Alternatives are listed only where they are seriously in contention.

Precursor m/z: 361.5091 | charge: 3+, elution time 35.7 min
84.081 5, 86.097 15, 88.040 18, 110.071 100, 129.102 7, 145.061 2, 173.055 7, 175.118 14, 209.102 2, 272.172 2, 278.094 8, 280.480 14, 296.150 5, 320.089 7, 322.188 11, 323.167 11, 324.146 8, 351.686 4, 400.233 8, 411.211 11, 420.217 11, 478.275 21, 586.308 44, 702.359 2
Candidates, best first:
  DGAHSHGVFR	confident
Formula: C46H67N17O14; Theoretical neutral mass: 1081.5053 Da; Error: +0.1 ppm; Explained intensity: 68%; Bond coverage: 7 of 9; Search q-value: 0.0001; Measured neutral mass: 1081.505 Da; Order taken from the database: S5-H6, G7-V8
Labelled peaks: 88.040 [a1] | 110.071 [immonium H] | 145.061 [a2] | 173.055 [b2] | 175.118 [y1] | 209.102 [int(AH)] | 280.480 [y7+++] | 322.188 [y2] | 323.167 [y9+++] | 351.686 [y6++] | 411.211 [y7-H2O++] | 420.217 [y7++] | 478.275 [y4] | 702.359 [y6]

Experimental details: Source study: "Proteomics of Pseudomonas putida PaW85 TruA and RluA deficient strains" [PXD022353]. The sample under study is from Pseudomonas putida KT2440. Digestion enzyme: trypsin. Data were collected on LTQ Orbitrap XL.